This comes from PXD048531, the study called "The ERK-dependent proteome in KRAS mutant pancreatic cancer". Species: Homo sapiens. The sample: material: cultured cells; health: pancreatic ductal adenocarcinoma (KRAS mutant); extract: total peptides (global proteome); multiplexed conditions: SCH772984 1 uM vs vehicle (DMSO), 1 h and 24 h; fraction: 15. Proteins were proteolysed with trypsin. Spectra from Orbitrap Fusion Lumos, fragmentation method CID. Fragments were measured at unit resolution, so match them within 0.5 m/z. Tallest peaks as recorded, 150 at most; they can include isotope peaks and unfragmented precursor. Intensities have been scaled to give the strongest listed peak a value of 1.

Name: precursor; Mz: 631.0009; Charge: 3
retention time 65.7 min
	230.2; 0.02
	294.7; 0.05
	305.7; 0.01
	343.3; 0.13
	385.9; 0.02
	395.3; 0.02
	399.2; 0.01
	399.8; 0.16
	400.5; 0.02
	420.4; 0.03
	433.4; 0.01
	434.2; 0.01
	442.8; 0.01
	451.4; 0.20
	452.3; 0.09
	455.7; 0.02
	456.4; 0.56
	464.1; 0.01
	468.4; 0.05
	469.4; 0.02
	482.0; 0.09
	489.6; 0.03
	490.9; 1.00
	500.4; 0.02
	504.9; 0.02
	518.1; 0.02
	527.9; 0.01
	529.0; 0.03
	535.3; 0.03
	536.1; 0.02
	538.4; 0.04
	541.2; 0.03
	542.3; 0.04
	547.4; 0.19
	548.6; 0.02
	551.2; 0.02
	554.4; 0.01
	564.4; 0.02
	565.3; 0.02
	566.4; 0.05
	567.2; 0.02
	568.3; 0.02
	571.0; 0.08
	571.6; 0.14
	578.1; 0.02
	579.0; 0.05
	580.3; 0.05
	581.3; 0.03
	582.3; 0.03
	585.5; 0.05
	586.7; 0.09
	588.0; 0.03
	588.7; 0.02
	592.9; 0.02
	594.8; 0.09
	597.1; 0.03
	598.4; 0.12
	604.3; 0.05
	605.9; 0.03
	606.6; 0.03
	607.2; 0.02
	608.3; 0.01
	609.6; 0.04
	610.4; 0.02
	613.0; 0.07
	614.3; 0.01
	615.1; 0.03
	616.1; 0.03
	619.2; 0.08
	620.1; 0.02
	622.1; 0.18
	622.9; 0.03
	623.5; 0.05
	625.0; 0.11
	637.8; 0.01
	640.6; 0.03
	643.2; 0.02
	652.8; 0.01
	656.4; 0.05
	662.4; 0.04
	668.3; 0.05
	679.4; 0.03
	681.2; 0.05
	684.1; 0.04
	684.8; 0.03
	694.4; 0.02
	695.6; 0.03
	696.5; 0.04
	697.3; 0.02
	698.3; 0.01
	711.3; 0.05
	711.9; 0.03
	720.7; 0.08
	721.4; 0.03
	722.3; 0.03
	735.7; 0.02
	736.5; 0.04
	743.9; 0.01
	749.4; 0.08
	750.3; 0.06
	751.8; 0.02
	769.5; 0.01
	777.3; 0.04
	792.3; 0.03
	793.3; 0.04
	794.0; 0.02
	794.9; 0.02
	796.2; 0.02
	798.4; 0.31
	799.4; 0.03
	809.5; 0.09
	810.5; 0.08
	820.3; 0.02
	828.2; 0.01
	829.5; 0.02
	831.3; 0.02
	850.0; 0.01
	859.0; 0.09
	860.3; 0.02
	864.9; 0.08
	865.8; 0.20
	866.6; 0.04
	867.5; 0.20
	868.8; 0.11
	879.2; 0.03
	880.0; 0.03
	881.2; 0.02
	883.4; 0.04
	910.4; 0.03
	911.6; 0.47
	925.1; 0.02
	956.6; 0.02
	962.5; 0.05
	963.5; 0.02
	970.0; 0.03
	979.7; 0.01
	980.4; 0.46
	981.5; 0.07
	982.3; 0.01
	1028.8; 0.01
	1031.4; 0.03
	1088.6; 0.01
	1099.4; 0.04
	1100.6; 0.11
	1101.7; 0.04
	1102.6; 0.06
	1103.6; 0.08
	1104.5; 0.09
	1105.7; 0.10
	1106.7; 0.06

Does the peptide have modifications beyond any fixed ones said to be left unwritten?
Yes, it has a TMTpro tag on the N-terminus.

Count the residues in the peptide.
Number of residues: 15.

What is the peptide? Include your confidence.
(tmtpro)-DAPPLLPSDTGQGYR (prob. 99%)

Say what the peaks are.
b4^2	343.3
y3	395.3
b5^2	399.8
b6^2	456.4
y9^2	490.9
y10^2	547.4
y5	580.3
y11-H2O^2	594.8
prec-H2O^3	625.0
b5	798.4
b5+i	799.4
b14^2	859.0
b6	911.6
y9	980.4
y9+i	981.5